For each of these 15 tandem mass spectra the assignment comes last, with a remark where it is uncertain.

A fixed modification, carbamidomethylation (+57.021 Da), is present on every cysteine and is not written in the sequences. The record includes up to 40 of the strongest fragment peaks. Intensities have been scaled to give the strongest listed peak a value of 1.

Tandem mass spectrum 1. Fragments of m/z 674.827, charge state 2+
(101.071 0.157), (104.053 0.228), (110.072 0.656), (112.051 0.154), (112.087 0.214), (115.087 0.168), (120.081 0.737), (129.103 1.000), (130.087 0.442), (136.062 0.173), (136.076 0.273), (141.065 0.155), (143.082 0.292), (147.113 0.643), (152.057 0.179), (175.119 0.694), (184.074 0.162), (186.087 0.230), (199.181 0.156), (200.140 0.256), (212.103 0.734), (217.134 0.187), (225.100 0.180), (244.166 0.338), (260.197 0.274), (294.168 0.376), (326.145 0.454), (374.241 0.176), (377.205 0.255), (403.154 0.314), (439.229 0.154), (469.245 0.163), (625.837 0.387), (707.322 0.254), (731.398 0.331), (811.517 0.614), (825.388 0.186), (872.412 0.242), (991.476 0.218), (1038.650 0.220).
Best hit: RHT(ph)SQDVANLK
Reliability: 0.60
Other contenders: RHTS(ph)QDVANLK, probability 0.30
Ions assigned for the leading candidate: 101.071 Q immonium, 110.072 H immonium, 112.087 R-NH3 immonium, 129.103 y1-H2O, 130.087 y1-NH3, 147.113 y1, 260.197 y2, 294.168 b2, 374.241 y3, 377.205 b3-H3PO4, 403.154 b6^2+, 625.837 precursor-H3PO4^2+, 707.322 b6-H3PO4, 991.476 b9-H3PO4

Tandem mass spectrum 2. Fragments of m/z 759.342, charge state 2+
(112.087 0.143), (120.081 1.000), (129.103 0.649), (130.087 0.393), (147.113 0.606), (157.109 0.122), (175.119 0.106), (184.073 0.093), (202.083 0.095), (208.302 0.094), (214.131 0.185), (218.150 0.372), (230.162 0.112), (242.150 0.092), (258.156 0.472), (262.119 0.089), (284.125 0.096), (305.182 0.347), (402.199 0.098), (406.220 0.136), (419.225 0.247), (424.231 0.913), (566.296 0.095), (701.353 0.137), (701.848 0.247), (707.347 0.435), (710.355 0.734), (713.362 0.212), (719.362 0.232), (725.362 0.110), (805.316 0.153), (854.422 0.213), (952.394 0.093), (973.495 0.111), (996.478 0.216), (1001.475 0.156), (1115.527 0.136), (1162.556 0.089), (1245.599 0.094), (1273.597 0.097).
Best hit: RTPS(ph)PADFFNSAK
Reliability: 0.98
Other contenders: none
Formula: C64H97N18O23P
Ions assigned: 112.087 R-NH3 immonium, 120.081 F immonium, 129.103 y1-H2O, 130.087 y1-NH3, 147.113 y1, 184.073 internal-NS-H2O, 202.083 internal-NS, 218.150 y2, 230.162 a2, 258.156 b2, 262.119 internal-FN, 284.125 internal-PAD, 305.182 y3, 402.199 y4-NH3, 419.225 y4, 424.231 b4-H3PO4, 566.296 y5, 707.347 b7-H3PO4, 710.355 precursor-H3PO4^2+, 713.362 y6, 854.422 b8-H3PO4, 952.394 b8, 996.478 y9, 1001.475 b9-H3PO4, 1115.527 b10-H3PO4, 1162.556 y11-H3PO4, 1273.597 b12-H3PO4

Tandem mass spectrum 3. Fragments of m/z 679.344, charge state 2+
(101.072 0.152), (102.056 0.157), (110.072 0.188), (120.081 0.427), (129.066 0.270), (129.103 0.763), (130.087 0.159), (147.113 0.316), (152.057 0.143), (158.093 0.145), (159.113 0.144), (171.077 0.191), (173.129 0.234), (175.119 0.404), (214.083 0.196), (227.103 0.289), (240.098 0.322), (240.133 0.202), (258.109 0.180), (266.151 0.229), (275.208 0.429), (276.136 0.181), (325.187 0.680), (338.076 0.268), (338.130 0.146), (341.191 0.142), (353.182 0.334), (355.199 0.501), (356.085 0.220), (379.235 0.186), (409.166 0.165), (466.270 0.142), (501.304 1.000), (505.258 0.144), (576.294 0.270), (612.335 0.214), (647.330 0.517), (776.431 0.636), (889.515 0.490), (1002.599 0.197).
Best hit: S(ph)STLIFQPEKK
Reliability: 0.60
Other contenders: SS(ph)TLIFQPEKK, probability 0.30; SST(ph)LIFQPEKK, probability 0.05
Ions assigned for the leading candidate: 101.072 Q immonium, 102.056 E immonium, 120.081 F immonium, 129.103 y1-H2O, 130.087 y1-NH3, 147.113 y1, 258.109 b3-H3PO4, 275.208 y2, 338.076 b3-H2O, 355.199 internal-PEK, 356.085 b3, 501.304 y4, 612.335 y5-NH3, 776.431 y6, 889.515 y7, 1002.599 y8

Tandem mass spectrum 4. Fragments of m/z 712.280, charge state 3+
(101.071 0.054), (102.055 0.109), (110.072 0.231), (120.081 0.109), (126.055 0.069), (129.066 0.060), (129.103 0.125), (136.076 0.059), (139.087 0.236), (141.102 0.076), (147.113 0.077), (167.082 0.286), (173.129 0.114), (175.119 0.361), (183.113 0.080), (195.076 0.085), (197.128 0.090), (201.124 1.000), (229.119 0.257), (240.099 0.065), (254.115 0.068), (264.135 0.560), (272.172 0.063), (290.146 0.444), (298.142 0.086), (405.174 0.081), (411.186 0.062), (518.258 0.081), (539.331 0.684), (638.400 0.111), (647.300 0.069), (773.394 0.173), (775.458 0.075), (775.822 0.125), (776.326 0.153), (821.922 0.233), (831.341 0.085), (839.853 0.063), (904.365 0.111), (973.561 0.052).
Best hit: DLEQGFRDDS(ph)DEEIDDR as its M+1 isotope
Reliability: 0.90
Other contenders: none
Formula: C82H125N24O41P
Ions assigned: 101.071 Q immonium, 102.055 E immonium, 120.081 F immonium, 175.119 y1, 201.124 a2, 229.119 b2, 290.146 y2, 405.174 y3, 518.258 y4, 647.300 y5, 775.822 y13-H3PO4^2+, 776.326 y13-H3PO4^2+ 13C, 839.853 y14-H3PO4^2+, 904.365 y15-H3PO4^2+

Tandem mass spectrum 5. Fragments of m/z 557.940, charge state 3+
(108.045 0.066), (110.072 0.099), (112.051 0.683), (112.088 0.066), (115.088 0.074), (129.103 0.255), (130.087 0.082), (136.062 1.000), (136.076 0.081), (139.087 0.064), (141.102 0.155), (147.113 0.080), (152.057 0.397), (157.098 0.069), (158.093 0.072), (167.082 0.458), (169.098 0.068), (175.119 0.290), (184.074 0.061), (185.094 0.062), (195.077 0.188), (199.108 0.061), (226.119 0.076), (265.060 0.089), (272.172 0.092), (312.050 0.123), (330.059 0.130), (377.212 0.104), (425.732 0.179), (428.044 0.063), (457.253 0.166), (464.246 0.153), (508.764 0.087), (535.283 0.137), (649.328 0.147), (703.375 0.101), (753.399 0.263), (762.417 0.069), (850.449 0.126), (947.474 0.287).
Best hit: S(ph)VTTRPTSLNASTTR
Reliability: 0.95
Other contenders: none
Formula: C64H115N22O28P
Ions assigned: 112.088 R-NH3 immonium, 158.093 y1-NH3, 169.098 b2-H3PO4, 175.119 y1, 377.212 y3, 464.246 y4, 535.283 y5, 649.328 y6, 703.375 y13^2+, 762.417 y7

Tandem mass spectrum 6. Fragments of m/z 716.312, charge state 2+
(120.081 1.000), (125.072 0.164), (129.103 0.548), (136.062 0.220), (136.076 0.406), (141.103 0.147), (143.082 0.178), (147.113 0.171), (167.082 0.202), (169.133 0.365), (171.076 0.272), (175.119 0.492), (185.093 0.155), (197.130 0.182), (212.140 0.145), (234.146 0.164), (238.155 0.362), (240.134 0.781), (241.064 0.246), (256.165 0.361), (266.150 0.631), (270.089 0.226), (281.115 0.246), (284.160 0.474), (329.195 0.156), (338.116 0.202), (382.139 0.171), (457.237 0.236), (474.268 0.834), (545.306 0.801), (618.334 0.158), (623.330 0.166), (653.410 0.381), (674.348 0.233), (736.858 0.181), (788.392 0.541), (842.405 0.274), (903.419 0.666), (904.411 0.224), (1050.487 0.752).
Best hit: S(ph)TLFDNEAPTTR
Reliability: 0.50
Other contenders: ST(ph)LFDNEAPTTR, probability 0.50
Ions assigned for the leading candidate: 120.081 F immonium, 171.076 b2-H3PO4, 175.119 y1, 284.160 b3-H3PO4, 382.139 b3, 457.237 y4-NH3, 474.268 y4, 545.306 y5, 674.348 y6, 788.392 y7, 903.419 y8, 1050.487 y9

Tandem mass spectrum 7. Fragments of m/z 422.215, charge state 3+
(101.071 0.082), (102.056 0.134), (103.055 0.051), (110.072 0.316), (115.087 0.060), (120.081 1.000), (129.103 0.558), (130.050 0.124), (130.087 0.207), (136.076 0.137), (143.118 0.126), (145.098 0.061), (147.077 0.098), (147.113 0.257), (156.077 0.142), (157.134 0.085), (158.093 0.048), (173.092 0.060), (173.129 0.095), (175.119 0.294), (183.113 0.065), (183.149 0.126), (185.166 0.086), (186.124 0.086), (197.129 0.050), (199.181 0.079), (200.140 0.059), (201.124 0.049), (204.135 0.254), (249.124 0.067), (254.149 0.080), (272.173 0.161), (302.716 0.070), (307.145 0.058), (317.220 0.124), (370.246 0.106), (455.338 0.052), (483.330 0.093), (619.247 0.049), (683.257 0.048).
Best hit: KAAVIVDNM(ox)CK
Reliability: 0.90
Other contenders: none
Formula: C52H93N15O17S2
Ions assigned: 129.103 y1-H2O, 130.087 y1-NH3, 147.113 y1, 183.113 b2-NH3, 200.140 b2, 254.149 b3-NH3, 307.145 y2, 370.246 b4, 455.338 a5, 483.330 b5, 683.257 y5

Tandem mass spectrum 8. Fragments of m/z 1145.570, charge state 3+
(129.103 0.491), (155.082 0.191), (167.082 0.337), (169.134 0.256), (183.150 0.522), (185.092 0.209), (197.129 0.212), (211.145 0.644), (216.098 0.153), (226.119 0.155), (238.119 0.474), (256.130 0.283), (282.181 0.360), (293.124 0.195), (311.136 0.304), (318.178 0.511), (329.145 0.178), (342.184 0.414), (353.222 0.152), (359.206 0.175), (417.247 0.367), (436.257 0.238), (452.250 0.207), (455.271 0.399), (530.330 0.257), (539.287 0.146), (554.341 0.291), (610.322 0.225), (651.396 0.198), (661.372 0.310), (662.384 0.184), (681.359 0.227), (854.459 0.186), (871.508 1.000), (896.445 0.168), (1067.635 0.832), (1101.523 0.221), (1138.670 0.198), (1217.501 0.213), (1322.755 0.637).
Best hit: VKESTSS(ph)PSAYPGSSPLAATNPSAPVPIMLVGNK
Reliability: 0.40
Other contenders: VKESTS(ph)SPSAYPGSSPLAATNPSAPVPIMLVGNK, probability 0.10; VKESTSSPS(ph)AYPGSSPLAATNPSAPVPIMLVGNK, probability 0.10; VKES(ph)TSSPSAYPGSSPLAATNPSAPVPIMLVGNK, probability 0.10; none of these, probability 0.30
Ions assigned for the leading candidate: 129.103 y1-H2O, 155.082 internal-PG, 167.082 internal-PS-H2O, 169.134 internal-PV-CO, 185.092 internal-PS, 197.129 internal-PV, 211.145 b2-NH3, 216.098 internal-TN, 238.119 internal-PSA-H2O, 256.130 internal-PSA, 282.181 internal-PLA, 318.178 y3, 329.145 internal-PGSS, 342.184 internal-PIM, 353.222 internal-PLAA, 417.247 y4, 436.257 y8^2+, 452.250 internal-PSAPV, 455.271 internal-PIML, 530.330 y5, 539.287 internal-PGSSPL, 554.341 internal-PIMLV, 651.396 internal-PVPIML, 661.372 y6, 871.508 y8, 1067.635 y10, 1138.670 y11, 1217.501 b11, 1322.755 y13

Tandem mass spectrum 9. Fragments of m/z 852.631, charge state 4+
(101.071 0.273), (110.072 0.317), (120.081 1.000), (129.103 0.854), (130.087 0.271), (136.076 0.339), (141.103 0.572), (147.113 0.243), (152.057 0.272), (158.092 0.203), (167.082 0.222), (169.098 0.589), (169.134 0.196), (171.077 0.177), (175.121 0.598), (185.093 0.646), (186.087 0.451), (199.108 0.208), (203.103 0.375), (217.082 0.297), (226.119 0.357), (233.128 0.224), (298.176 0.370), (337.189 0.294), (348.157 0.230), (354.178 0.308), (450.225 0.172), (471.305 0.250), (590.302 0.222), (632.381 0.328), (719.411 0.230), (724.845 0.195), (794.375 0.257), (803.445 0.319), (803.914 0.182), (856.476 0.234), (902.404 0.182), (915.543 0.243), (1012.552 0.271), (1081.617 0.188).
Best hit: TTIPAGQY(ph)VDAES(ph)QHQVGSVDHAEQQPAKR
Reliability: 0.15
Other contenders: TTIPAGQYVDAES(ph)QHQVGS(ph)VDHAEQQPAKR, probability 0.15; T(ph)TIPAGQYVDAES(ph)QHQVGSVDHAEQQPAKR, probability 0.10; TTIPAGQY(ph)VDAESQHQVGS(ph)VDHAEQQPAKR, probability 0.05; none of these, probability 0.55
Ions assigned for the leading candidate: 101.071 Q immonium, 110.072 H immonium, 136.076 Y immonium, 158.092 y1-NH3, 175.121 y1, 185.093 b2-H2O, 203.103 b2, 226.119 internal-PAG, 298.176 b3-H2O, 354.178 internal-QQP, 471.305 y4, 590.302 y10^2+, 856.476 y7

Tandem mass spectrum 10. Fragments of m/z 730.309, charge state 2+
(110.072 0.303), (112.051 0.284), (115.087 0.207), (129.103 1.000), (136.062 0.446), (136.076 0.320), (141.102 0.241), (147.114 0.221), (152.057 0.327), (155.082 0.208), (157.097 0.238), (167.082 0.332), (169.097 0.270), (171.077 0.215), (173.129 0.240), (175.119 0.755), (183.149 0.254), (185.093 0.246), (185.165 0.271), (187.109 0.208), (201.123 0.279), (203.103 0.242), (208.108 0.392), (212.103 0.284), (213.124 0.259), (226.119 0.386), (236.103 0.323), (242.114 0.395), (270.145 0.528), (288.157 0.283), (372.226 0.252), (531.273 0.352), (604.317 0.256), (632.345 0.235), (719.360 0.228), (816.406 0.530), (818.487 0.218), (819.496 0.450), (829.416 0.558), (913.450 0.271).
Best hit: VLS(ph)S(ph)PPTSPGAMR
Reliability: 0.90
Other contenders: none
Formula: C55H96N16O24P2S
Ions assigned: 175.119 y1, 185.165 a2, 531.273 y5, 719.360 y7, 816.406 y8, 913.450 y9

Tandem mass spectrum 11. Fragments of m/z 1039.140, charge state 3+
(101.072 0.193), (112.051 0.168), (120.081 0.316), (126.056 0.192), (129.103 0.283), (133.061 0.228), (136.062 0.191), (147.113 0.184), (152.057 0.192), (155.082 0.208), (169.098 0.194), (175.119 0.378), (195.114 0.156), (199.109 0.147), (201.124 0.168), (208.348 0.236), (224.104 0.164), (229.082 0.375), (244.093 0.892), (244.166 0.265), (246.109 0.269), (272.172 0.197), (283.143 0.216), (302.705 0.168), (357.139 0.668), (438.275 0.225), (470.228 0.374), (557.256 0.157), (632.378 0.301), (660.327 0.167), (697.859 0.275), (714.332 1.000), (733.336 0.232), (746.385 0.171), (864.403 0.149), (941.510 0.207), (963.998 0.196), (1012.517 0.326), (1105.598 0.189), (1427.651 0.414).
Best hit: QGT(ph)PGS(ph)VTGFPPPSGPPPPGMAPLAPTEGTR
Reliability: 0.30
Other contenders: QGT(ph)PGSVT(ph)GFPPPSGPPPPGMAPLAPTEGTR, probability 0.20; QGTPGS(ph)VT(ph)GFPPPSGPPPPGMAPLAPTEGTR, probability 0.05; none of these, probability 0.45
Ions assigned for the leading candidate: 101.072 a1, 120.081 F immonium, 175.119 y1, 660.327 y6, 697.859 y14^2+, 746.385 y15^2+, 941.510 y9, 963.998 y20^2+, 1012.517 y21^2+

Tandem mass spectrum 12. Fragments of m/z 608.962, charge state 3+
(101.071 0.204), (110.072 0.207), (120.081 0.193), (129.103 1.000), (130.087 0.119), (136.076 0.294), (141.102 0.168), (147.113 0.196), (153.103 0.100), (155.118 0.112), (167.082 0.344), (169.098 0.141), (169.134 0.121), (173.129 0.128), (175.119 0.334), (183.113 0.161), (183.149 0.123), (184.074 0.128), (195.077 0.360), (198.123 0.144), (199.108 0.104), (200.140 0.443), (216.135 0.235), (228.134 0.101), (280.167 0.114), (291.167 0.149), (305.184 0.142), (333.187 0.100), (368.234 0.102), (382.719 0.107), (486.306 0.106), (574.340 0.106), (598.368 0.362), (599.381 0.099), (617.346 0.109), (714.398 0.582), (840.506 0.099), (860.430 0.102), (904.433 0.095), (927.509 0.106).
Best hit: S(ph)NSKSNSINVPMTPIR
Reliability: 0.65
Other contenders: SNSKSNS(ph)INVPMTPIR, probability 0.10; SNS(ph)KSNSINVPMTPIR, probability 0.10; SNSKS(ph)NSINVPMTPIR, probability 0.05
Ions assigned for the leading candidate: 175.119 y1, 184.074 b2-H3PO4, 368.234 y3-NH3, 486.306 y4, 617.346 y5, 714.398 y6, 927.509 y8

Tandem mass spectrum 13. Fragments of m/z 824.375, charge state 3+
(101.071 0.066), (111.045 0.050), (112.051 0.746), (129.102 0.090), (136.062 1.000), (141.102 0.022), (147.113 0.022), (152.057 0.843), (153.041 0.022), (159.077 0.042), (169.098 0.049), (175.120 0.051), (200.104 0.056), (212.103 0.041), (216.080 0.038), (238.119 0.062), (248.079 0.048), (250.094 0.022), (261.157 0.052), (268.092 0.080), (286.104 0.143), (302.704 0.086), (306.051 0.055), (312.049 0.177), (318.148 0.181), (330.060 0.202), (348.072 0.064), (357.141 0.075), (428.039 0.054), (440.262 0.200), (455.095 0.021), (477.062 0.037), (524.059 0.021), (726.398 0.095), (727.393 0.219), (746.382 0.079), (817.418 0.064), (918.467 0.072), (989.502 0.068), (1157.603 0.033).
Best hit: DSTAQTSAQVASS(ph)PAATASNGNLNK
Reliability: 0.50
Other contenders: DSTAQTSAQVAS(ph)SPAATASNGNLNK, probability 0.20; DSTAQTS(ph)AQVASSPAATASNGNLNK, probability 0.05; none of these, probability 0.25
Ions assigned for the leading candidate: 101.071 Q immonium, 129.102 y1-H2O, 147.113 y1, 261.157 y2, 286.104 b3-H2O, 357.141 b4-H2O, 746.382 y7, 817.418 y8, 918.467 y9, 989.502 y10, 1157.603 y12

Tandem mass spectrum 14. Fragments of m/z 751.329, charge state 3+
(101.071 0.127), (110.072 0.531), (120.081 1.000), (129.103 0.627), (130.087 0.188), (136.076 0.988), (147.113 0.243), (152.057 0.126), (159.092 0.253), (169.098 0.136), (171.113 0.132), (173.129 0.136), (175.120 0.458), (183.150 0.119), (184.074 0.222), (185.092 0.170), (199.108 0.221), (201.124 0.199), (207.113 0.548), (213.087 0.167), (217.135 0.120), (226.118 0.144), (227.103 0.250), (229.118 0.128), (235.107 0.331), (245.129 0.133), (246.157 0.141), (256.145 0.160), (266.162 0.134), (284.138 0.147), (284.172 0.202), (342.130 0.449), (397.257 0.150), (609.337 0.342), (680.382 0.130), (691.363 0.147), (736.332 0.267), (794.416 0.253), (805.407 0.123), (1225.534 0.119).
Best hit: KVS(ph)M(ox)EYPEDPWNAPDLHK
Reliability: 0.85
Other contenders: KVSM(ox)EY(ph)PEDPWNAPDLHK, probability 0.05
Formula: C97H143N24O34PS
Ions assigned for the leading candidate: 110.072 H immonium, 129.103 y1-H2O, 130.087 y1-NH3, 136.076 Y immonium, 147.113 y1, 159.092 W immonium, 266.162 y2-H2O, 284.172 y2, 342.130 internal-PED, 397.257 y3, 609.337 y5, 736.332 b6-H3PO4, 794.416 y7

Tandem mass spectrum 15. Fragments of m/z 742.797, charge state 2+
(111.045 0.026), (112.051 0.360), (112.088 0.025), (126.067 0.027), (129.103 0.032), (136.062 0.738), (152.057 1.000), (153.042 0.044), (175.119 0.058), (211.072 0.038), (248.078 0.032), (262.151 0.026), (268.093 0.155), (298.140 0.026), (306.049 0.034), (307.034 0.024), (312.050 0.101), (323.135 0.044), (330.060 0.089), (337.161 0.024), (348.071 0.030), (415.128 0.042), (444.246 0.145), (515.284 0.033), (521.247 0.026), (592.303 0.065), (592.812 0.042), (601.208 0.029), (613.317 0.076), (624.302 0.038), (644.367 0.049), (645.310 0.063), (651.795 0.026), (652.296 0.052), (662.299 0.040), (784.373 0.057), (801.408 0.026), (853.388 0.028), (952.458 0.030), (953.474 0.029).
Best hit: GGSS(ph)DAENATAPAEK
Reliability: 0.45
Other contenders: GGS(ph)SDAENATAPAEK, probability 0.15; none of these, probability 0.40
Ions assigned for the leading candidate: 129.103 y1-H2O, 444.246 y4, 515.284 y5, 784.373 y8-NH3, 801.408 y8

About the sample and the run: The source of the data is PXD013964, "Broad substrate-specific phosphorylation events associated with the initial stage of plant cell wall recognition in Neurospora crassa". The sample was prepared from Neurospora crassa. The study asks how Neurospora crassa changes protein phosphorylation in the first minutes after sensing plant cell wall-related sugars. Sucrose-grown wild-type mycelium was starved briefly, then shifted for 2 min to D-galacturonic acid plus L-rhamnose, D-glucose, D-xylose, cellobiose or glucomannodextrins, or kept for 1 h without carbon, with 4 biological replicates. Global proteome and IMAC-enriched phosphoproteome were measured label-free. The peptides come from proteins digested with trypsin. Source instrument: Q Exactive.